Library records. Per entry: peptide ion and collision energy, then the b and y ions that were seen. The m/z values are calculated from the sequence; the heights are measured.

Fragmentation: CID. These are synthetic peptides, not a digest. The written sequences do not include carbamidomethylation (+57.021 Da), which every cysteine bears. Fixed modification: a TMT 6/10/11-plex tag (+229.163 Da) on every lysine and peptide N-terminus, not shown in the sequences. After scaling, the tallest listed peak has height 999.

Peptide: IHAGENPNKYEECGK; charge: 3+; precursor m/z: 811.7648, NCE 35
> '343.254','272' b1+
> '376.276','91' y1+
> '433.297','91' y2+
> '480.313','227' b2+
> '551.350','182' b3+
> '593.328','272' y3+
> '608.372','91' b4+
> '686.371','182' y7++
> '710.409','227' b9++
> '722.370','318' y4+
> '737.414','272' b5+
> '743.392','91' y8++
> '791.941','999' b10++
> '848.940','590' y10++
> '851.457','454' b6+
> '856.462','363' b11++
> '913.461','91' y11++
> '920.983','363' b12++
> '941.972','500' y12++
> '977.491','818' y13++
> '1014.476','227' y6+
> '1029.509','136' b14++
> '1046.020','726' y14++
> '1062.553','91' b8+
> '1582.874','91' b10+

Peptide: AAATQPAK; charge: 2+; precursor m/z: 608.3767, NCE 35
> '301.207','110' b1+
> '372.244','160' b2+
> '376.276','210' y1+
> '387.240','10' y5++
> '443.282','220' b3+
> '447.313','30' y2+
> '544.366','999' y3+
> '672.424','579' y4+
> '769.441','30' b6+
> '773.472','210' y5+
> '840.478','60' b7+
> '844.509','160' y6+
> '915.546','180' y7+

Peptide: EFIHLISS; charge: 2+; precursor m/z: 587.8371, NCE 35
> '378.716','559' b4++
> '435.258','999' b5++
> '491.800','629' b6++
> '535.316','410' b7++
> '556.309','30' y5+
> '619.365','80' b3+
> '756.424','100' b4+
> '869.508','70' b5+

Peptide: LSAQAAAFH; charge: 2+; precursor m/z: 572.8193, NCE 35
> '303.145','210' y2+
> '343.254','40' b1+
> '374.182','90' y3+
> '430.286','20' b2+
> '445.219','50' y4+
> '501.323','80' b3+
> '516.257','40' y5+
> '629.382','90' b4+
> '700.419','150' b5+
> '771.456','270' b6+
> '802.384','30' y8+
> '842.493','739' b7+
> '989.562','999' b8+

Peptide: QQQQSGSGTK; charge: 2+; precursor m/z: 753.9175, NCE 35
> '358.229','366' b1+
> '376.276','266' y1+
> '477.323','50' y2+
> '486.287','183' b2+
> '511.277','117' y8++
> '534.345','166' y3+
> '575.307','117' y9++
> '614.346','999' b3+
> '621.377','216' y4+
> '678.398','283' y5+
> '742.405','83' b4+
> '765.430','300' y6+
> '829.437','250' b5+
> '886.458','83' b6+
> '893.489','300' y7+
> '973.490','83' b7+
> '1021.548','100' y8+
> '1030.511','33' b8+
> '1131.559','67' b9+
> '1149.606','400' y9+

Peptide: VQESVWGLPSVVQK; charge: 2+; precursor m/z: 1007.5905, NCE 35
> '329.239','60' b1+
> '376.276','130' y1+
> '457.297','80' b2+
> '504.334','170' y2+
> '586.340','170' b3+
> '603.403','140' y3+
> '673.372','250' b4+
> '702.471','50' y4+
> '772.440','360' b5+
> '789.503','40' y5+
> '843.475','10' y13++
> '886.556','999' y6+
> '958.520','310' b6+
> '1015.541','270' b7+
> '1056.661','340' y8+
> '1128.625','609' b8+
> '1225.678','20' b9+
> '1242.741','340' y9+
> '1312.710','20' b10+
> '1341.809','60' y10+
> '1411.778','40' b11+
> '1428.841','90' y11+
> '1510.847','60' b12+
> '1557.884','40' y12+
> '1638.905','30' b13+
> '1685.942','30' y13+

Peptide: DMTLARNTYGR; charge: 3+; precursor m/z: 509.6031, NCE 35
> '175.119','100' y1+
> '198.106','10' y3++
> '232.140','40' y2+
> '248.629','100' y4++
> '345.197','260' b1+
> '383.701','40' y6++
> '395.204','160' y3+
> '419.220','50' y7++
> '459.257','250' b6++
> '475.762','60' y8++
> '476.238','200' b2+
> '496.251','270' y4+
> '516.279','50' b7++
> '526.286','70' y9++
> '566.803','240' b8++
> '577.285','380' b3+
> '591.806','999' y10++
> '610.294','340' y5+
> '648.334','380' b9++
> '676.845','669' b10++
> '690.369','280' b4+
> '761.406','150' b5+

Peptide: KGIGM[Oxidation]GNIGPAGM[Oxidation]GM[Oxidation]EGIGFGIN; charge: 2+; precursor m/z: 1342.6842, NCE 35
> '587.428','40' b1+
> '644.450','20' b2+
> '757.534','50' b3+
> '806.404','10' y8+
> '814.555','20' b4+
> '961.591','20' b5+
> '1004.507','40' b16++
> '1010.461','10' y10+
> '1018.612','20' b6+
> '1033.018','10' b17++
> '1089.560','110' b18++
> '1118.070','20' b19++
> '1132.655','70' b7+
> '1191.605','70' b20++
> '1214.518','10' y12+
> '1220.115','50' b21++
> '1245.739','180' b8+
> '1276.657','130' b22++
> '1285.555','10' y13+
> '1302.760','999' b9+
> '1382.608','10' y14+
> '1439.629','40' y15+
> '1470.850','60' b11+
> '1527.872','20' b12+
> '1674.907','20' b13+

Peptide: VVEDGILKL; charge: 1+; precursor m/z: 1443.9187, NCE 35
> '428.307','10' b2+
> '489.360','80' y2+
> '557.350','40' b3+
> '602.444','120' y3+
> '672.377','340' b4+
> '715.528','20' y4+
> '729.398','130' b5+
> '772.549','759' y5+
> '842.482','230' b6+
> '887.576','130' y6+
> '955.566','260' b7+
> '1016.619','100' y7+
> '1115.687','190' y8+
> '1312.824','999' b8+

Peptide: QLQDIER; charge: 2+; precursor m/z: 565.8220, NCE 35
> '175.119','110' y1+
> '304.162','20' y2+
> '330.669','30' y5++
> '358.229','120' b1+
> '417.246','809' y3+
> '471.313','80' b2+
> '532.273','30' y4+
> '599.371','90' b3+
> '660.331','50' y5+
> '714.398','999' b4+
> '773.415','130' y6+
> '827.482','150' b5+
> '956.525','300' b6+

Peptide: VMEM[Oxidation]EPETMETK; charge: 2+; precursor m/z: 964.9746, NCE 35
> '329.239','140' b1+
> '376.276','120' y1+
> '460.279','160' b2+
> '477.323','240' y2+
> '589.322','350' b3+
> '606.366','120' y3+
> '735.339','10' y10++
> '736.357','80' b4+
> '737.406','120' y4+
> '800.859','500' y11++
> '838.454','220' y5+
> '865.400','350' b5+
> '1064.550','999' y7+
> '1091.495','100' b7+
> '1192.543','40' b8+
> '1193.592','140' y8+
> '1323.583','50' b9+
> '1340.628','130' y9+
> '1452.626','120' b10+
> '1469.670','60' y10+
> '1553.673','30' b11+
> '1600.711','110' y11+